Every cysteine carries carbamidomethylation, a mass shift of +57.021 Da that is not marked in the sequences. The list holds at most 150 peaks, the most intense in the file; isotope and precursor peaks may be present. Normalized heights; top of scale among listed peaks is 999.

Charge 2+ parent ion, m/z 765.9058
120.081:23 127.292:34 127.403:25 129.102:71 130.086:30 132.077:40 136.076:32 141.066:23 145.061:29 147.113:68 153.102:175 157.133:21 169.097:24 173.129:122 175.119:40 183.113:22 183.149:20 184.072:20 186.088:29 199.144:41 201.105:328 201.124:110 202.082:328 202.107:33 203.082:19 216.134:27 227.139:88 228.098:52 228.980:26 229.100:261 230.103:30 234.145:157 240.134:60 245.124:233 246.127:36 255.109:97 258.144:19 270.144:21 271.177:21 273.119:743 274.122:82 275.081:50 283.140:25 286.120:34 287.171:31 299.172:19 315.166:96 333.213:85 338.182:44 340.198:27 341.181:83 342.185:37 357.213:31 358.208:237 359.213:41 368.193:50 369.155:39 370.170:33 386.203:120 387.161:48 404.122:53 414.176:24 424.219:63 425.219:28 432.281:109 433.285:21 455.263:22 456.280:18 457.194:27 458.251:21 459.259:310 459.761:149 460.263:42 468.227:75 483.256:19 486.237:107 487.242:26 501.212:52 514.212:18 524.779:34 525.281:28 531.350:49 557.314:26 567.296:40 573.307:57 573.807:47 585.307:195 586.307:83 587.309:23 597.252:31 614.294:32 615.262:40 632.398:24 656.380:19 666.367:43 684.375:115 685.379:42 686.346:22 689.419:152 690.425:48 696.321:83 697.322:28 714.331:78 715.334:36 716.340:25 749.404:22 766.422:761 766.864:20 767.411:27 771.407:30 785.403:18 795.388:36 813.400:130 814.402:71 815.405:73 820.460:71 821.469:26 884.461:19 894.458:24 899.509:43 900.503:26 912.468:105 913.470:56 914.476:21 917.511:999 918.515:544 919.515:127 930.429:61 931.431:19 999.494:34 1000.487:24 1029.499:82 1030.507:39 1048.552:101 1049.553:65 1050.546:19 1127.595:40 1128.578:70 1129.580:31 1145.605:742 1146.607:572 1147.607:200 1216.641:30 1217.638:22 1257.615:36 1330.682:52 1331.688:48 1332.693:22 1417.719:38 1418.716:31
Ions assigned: y(1)-H2O at 129.102, y(1)-NH3 at 130.086, int(SG) at 145.061, y(1) at 147.113, int(AP) at 169.097, a(2) at 173.129, b(2)-H2O at 183.113, int(SGG-H2O) at 184.072, int(GGA) at 186.088, int(VV) at 199.144, int(PM-CO) at 201.105, b(2) at 201.124, int(SGG) at 202.082, int(PM-CO) iso1 at 202.107, y(2)-H2O at 216.134, int(PM) at 229.100, int(PM) iso1 at 230.103, y(2) at 234.145, b(3)-H2O at 240.134, b(3) at 258.144, int(SGGA) at 273.119, int(SGGA) iso1 at 274.122, int(GGAP) at 283.140, int(PMG) at 286.120, a(4) at 287.171, b(4) at 315.166, y(3) at 333.213, int(GTVV) at 357.213, a(5) at 358.208, a(5) iso1 at 359.213, b(5)-H2O at 368.193, b(5) at 386.203, y(4) at 432.281, y(4) iso1 at 433.285, a(6) at 455.263, int(PMPM) at 457.194, y(9)²⁺ at 459.259, y(9)²⁺ iso1 at 459.761, y(9)²⁺ iso2 at 460.263, b(6) at 483.256, int(PMGTV) at 486.237, int(PMGTV) iso1 at 487.242, int(PMPMG) at 514.212, y(10)²⁺ at 524.779, y(10)²⁺ iso1 at 525.281, y(5) at 531.350, y(11)²⁺ at 573.307, y(11)²⁺ iso1 at 573.807, int(PMGTVV) at 585.307, int(PMGTVV) iso1 at 586.307, int(PMGTVV) iso2 at 587.309, b(7) at 614.294, int(PMPMGT) at 615.262, y(6) at 632.398, y(7) at 689.419, y(7) iso1 at 690.425, y(8) at 820.460, y(8) iso1 at 821.469, y(9)-H2O at 899.509, y(9) at 917.511, y(9) iso1 at 918.515, y(9) iso2 at 919.515, y(10) at 1048.552, y(10) iso1 at 1049.553, y(11)-H2O at 1127.595, y(11)-NH3 at 1128.578, y(11)-NH3 iso1 at 1129.580, y(11) at 1145.605, y(11) iso1 at 1146.607, y(11) iso2 at 1147.607, y(12) at 1216.641, y(12) iso1 at 1217.638, y(14) at 1330.682, y(14) iso1 at 1331.688, y(14) iso2 at 1332.693, y(15) at 1417.719, y(15) iso1 at 1418.716
ID: ISGGAPMPMGTVVVSK
Certainty: 99%
Runners-up: nothing close
Mods: none; Precursor error: +1.6 ppm; Intensity explained: 69%; Backbone bonds with an ion: 15 of 15; Order taken from the database: none

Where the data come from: Sample details: organism: Metallosphaera javensis and Candidatus Micrarchaeota ARM-1; material: whole cells; treatment: co-culture with symbiont ARM-1. The sample was digested using trypsin. Peptides were fragmented with HCD and the spectra were recorded on Orbitrap Exploris 480.